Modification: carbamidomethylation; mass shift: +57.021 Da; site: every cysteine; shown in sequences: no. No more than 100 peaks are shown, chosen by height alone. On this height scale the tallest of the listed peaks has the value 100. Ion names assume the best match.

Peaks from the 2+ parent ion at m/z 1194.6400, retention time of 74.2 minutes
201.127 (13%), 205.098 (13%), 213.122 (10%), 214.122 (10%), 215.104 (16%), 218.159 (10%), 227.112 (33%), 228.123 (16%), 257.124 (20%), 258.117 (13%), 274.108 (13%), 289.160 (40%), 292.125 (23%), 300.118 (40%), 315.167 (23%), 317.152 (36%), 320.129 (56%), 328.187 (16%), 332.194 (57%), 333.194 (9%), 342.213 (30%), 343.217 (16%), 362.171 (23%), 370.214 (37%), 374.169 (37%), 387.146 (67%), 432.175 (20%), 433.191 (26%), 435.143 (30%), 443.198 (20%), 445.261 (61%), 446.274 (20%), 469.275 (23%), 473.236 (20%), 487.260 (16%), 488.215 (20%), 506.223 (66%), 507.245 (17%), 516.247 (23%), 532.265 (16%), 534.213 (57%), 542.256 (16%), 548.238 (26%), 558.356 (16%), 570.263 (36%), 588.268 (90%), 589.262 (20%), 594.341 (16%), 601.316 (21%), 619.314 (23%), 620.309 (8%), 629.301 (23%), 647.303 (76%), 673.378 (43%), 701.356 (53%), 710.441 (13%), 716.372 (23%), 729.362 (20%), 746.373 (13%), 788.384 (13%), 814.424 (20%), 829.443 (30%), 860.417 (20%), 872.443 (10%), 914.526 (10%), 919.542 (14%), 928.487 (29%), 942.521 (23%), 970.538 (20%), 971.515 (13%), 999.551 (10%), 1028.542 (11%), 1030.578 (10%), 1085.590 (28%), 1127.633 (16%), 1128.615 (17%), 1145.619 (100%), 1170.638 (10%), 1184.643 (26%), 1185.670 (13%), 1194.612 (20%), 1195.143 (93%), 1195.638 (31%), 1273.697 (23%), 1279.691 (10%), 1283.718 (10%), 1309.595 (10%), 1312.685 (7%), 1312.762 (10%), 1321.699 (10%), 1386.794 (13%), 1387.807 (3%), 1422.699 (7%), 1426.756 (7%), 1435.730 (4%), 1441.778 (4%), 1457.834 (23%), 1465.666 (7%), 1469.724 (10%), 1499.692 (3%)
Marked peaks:
332.194 → y3 +NAK
558.356 → y5 +II
673.378 → y6 +D
919.542 → y8 +FV
1145.619 → y10 +PE
1273.697 → y11 +K
1386.794 → y12 +L
1457.834 → y13 +A
215.104 → b2 +DV
387.146 → b4 +DG
534.213 → b5 +F
647.303 → b6 +L
746.373 → b7 +V
860.417 → b9 +GG
201.127 → y2-NH3
315.167 → y3-NH3
1128.615 → y10-NH3
629.301 → b6-H2O
506.223 → a5
257.124 → int(GGAA)
328.187 → int(VDI)
362.171 → int(FVD)
374.169 → int(PEF)
473.236 → int(PEFV)
588.268 → int(PEFVD)
333.194 → y3 iso1
1387.807 → y12 iso1
Proposed peptides:
  DVDGFLVGGAALKPEFVDIINAK, 99%
Modifications: none
Monoisotopic mass: 2387.2737 Da
Precursor mass error: -3.4 ppm
Explained intensity: 38%
Order taken from the database: D1-V2, D3-G4, P14-E15, F16-V17, N21-K23

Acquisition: The sample analysed here came from Oncorhynchus mykiss. Sample conditions: material: posterior intestinal mucosa; treatment: Yersinia ruckeri biotype 2 (A7959-11) bath exposure; time: 3 days post exposure; extract: FASP tryptic digest. Digested with trypsin. The experiment used TripleTOF 5600 as its mass spectrometer.